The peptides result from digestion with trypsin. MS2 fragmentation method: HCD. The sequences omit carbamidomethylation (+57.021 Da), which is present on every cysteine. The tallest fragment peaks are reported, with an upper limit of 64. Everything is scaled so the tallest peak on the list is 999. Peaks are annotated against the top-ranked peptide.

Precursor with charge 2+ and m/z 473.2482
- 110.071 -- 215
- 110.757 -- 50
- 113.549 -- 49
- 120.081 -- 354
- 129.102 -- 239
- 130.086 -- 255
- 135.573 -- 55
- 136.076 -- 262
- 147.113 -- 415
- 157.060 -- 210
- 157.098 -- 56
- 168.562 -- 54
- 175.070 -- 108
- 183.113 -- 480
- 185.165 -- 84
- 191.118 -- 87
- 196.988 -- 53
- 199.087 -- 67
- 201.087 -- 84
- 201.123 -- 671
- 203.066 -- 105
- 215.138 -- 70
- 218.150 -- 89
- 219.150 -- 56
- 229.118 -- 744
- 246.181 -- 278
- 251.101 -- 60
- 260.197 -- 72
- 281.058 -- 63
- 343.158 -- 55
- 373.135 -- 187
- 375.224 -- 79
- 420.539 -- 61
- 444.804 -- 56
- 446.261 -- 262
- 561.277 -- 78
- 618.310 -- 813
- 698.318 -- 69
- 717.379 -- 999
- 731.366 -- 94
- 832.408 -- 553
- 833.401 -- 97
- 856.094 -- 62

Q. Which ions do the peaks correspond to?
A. 129.10 y1-H2O | 130.09 y1-NH3 | 147.11 y1 | 157.10 int. VG | 201.09 int. AE | 201.12 a2 | 229.12 b2 | 246.18 y2 | 373.14 int. GN(+0.98)AE | 375.22 y3 | 446.26 y4 | 618.31 y6 | 717.38 y7 | 832.41 y8

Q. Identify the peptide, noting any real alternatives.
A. LDVGN(+0.98)AEVK (99%)

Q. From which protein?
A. B-cell receptor-associated protein 31 (BCAP31, P51572), residues 168 to 176.

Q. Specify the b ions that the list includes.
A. b2.